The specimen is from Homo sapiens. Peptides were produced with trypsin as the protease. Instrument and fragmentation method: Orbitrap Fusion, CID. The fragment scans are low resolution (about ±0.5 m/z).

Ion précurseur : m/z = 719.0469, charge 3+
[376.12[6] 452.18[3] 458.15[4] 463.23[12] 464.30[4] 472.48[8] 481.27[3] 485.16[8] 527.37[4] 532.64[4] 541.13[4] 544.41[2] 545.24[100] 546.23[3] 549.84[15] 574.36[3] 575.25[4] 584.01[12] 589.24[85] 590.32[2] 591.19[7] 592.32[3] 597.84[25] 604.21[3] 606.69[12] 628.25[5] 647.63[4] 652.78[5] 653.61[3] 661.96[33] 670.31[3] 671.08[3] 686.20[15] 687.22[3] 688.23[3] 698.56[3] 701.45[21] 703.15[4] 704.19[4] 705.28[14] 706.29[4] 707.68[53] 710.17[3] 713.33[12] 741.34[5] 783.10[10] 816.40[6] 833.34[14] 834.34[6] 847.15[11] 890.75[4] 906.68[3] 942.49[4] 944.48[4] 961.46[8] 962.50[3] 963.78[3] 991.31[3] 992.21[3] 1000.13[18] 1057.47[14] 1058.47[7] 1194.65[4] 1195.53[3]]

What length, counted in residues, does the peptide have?
Length: 15 residues.

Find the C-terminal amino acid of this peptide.
That is lysine (K).

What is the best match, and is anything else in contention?
1) [TMT6plex]-NGGK[Acetyl]LSNDHQQNQSK[TMT6plex], probability 99%

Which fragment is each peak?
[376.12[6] [y1] 452.18[3] [n/a] 458.15[4] [b3] 463.23[12] [y2] 464.30[4] [y2 13C] 472.48[8] [n/a] 481.27[3] [n/a] 485.16[8] [n/a] 527.37[4] [n/a] 532.64[4] [n/a] 541.13[4] [n/a] 544.41[2] [n/a] 545.24[100] [n/a] 546.23[3] [n/a] 549.84[15] [y7^2] 574.36[3] [n/a] 575.25[4] [n/a] 584.01[12] [n/a] 589.24[85] [b9-18^2 or b9-17^2] 590.32[2] [n/a] 591.19[7] [y3] 592.32[3] [y3 13C] 597.84[25] [b9^2] 604.21[3] [n/a] 606.69[12] [n/a] 628.25[5] [b4] 647.63[4] [n/a] 652.78[5] [n/a] 653.61[3] [n/a] 661.96[33] [b10^2] 670.31[3] [n/a] 671.08[3] [n/a] 686.20[15] [n/a] 687.22[3] [n/a] 688.23[3] [n/a] 698.56[3] [n/a] 701.45[21] [n/a] 703.15[4] [n/a] 704.19[4] [n/a] 705.28[14] [y4] 706.29[4] [y4 13C] 707.68[53] [y10^2] 710.17[3] [n/a] 713.33[12] [n/a] 741.34[5] [b5] 783.10[10] [b12^2] 816.40[6] [y5-17] 833.34[14] [y5] 834.34[6] [y5 13C] 847.15[11] [b13^2] 890.75[4] [n/a] 906.68[3] [n/a] 942.49[4] [b7] 944.48[4] [n/a] 961.46[8] [y6] 962.50[3] [y6 13C] 963.78[3] [n/a] 991.31[3] [n/a] 992.21[3] [n/a] 1000.13[18] [n/a] 1057.47[14] [b8] 1058.47[7] [b8 13C] 1194.65[4] [b9] 1195.53[3] [n/a]]

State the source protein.
Histone-lysine N-methyltransferase KMT5B (KMT5B, Q4FZB7), residues 17 to 31.

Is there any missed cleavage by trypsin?
No missed cleavages.

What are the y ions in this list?
y1, y2, y3, y4, y5, y6, y7 and y10.